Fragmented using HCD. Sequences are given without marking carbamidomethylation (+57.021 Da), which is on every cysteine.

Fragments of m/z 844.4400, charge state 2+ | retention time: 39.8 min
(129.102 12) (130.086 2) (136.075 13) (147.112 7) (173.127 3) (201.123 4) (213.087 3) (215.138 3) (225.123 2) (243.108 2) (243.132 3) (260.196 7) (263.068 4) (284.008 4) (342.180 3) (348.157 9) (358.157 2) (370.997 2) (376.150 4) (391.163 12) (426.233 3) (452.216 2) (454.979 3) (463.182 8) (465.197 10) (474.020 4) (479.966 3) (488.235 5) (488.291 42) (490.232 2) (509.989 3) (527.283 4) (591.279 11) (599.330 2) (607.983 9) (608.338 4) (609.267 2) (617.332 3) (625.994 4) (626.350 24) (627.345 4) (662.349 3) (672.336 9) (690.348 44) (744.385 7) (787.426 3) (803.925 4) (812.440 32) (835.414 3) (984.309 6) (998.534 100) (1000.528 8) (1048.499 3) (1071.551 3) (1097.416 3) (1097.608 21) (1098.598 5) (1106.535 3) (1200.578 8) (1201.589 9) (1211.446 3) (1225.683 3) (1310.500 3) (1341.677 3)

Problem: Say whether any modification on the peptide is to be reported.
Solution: Yes. Modification entry: oxidation on M3.

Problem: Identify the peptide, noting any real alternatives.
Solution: SLM[Oxidation]DKVPNGIEPMLK, probability 99%

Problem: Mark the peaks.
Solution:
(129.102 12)[y1-18] (130.086 2)[y1-17] (136.075 13)[none] (147.112 7)[y1] (173.127 3)[a2] (201.123 4)[b2] (213.087 3)[none] (215.138 3)[internal IE-28] (225.123 2)[internal IE-18] (243.108 2)[none] (243.132 3)[internal IE] (260.196 7)[y2] (263.068 4)[internal M[Oxidation]D] (284.008 4)[none] (342.180 3)[none] (348.157 9)[b3] (358.157 2)[none] (370.997 2)[none] (376.150 4)[internal LM[Oxidation]D] (391.163 12)[internal M[Oxidation]DK] (426.233 3)[none] (452.216 2)[none] (454.979 3)[none] (463.182 8)[b4] (465.197 10)[none] (474.020 4)[none] (479.966 3)[none] (488.235 5)[none] (488.291 42)[y4] (490.232 2)[internal M[Oxidation]DKV] (509.989 3)[none] (527.283 4)[b10-18^2] (591.279 11)[b5] (599.330 2)[y5-18] (607.983 9)[none] (608.338 4)[none] (609.267 2)[none] (617.332 3)[y5] (625.994 4)[none] (626.350 24)[b6-64] (627.345 4)[none] (662.349 3)[y12-17^2] (672.336 9)[b6-18] (690.348 44)[b6] (744.385 7)[y13^2] (787.426 3)[y7] (803.925 4)[none] (812.440 32)[p-64^2] (835.414 3)[none] (984.309 6)[none] (998.534 100)[y9] (1000.528 8)[none] (1048.499 3)[none] (1071.551 3)[b10] (1097.416 3)[none] (1097.608 21)[y10] (1098.598 5)[none] (1106.535 3)[none] (1200.578 8)[b11] (1201.589 9)[b11 iso1] (1211.446 3)[none] (1225.683 3)[y11] (1310.500 3)[none] (1341.677 3)[none]

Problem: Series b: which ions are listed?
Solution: b2, b3, b4, b5, b6, b10 and b11.

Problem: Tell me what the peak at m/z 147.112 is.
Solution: Peak m/z 147.112 -> y1: the last residue (K), charge 1+.

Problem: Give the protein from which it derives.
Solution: Cullin-5 (CUL5, Q93034), residues 298 to 312.

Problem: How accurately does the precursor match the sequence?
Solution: theoretical_mz=844.4415; error=-1.8 ppm.